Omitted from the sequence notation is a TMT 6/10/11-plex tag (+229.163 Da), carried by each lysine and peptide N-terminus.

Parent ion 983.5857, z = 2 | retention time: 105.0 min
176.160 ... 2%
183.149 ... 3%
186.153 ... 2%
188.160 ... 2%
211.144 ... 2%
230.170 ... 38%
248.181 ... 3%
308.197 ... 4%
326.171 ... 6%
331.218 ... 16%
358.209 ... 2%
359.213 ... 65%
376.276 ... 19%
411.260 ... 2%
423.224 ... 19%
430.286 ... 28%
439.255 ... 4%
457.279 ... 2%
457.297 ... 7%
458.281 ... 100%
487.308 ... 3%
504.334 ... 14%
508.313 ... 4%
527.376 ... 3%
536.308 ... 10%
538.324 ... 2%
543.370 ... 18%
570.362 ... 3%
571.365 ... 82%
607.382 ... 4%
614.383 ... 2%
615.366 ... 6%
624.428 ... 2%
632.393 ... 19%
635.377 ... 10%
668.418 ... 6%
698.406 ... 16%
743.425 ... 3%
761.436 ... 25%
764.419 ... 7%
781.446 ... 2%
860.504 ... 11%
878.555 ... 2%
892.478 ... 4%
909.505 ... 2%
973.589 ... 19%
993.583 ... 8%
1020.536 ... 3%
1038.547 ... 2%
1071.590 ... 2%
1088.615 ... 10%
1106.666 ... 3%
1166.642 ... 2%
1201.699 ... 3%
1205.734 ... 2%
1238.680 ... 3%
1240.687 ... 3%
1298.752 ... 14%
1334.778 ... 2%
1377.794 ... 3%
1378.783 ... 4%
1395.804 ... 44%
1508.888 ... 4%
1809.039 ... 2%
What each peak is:
  458.28 b2
  571.37 b3
  359.21 b1
  1395.80 y10
  230.17 cleaved tag
  430.29 a2
  761.44 y4
  632.39 y3
  423.22 internal-PPID
  973.59 y6
  376.28 y1
  543.37 a3
  698.41 y10^2+
  331.22 a1
  504.33 y2
  1298.75 y9
  860.50 y5
  536.31 internal-PPIDL
  1088.62 y7
  635.38 internal-PPIDLV
  993.58 b7
  668.42 b4
  326.17 internal-PID
  615.37 y3-NH3
  1378.78 y10-NH3
  308.20 internal-LPP
  439.26 internal-PIDL
  1508.89 y11
  1201.70 y8
  183.15 internal-LP-CO
  1377.79 y10-H2O
  743.43 y4-H2O
  487.31 y2-NH3
  1106.67 b8
  1205.73 b9
  878.56 b6
  538.32 internal-PIDLV
  614.38 y3-H2O
  1334.78 b10
  211.14 internal-LP
  1071.59 y7-NH3
Suggested sequence: EVLPPIDLVEQQK
Confidence in the match: 99%
Mass error: +0.8 ppm
Bond coverage: 12 of 12
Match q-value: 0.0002
Source protein: NADH dehydrogenase [ubiquinone] 1 alpha subcomplex subunit 7 (ND-B14.5A, Q8SYB3)
Location: 65-77
Protein's organism: Drosophila melanogaster
Observed mass: 1965.157 Da

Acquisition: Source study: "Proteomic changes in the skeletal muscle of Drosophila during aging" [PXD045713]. Species of origin: Drosophila melanogaster. Peptides were produced with trypsin as the protease. Instrument: Orbitrap Fusion, HCD.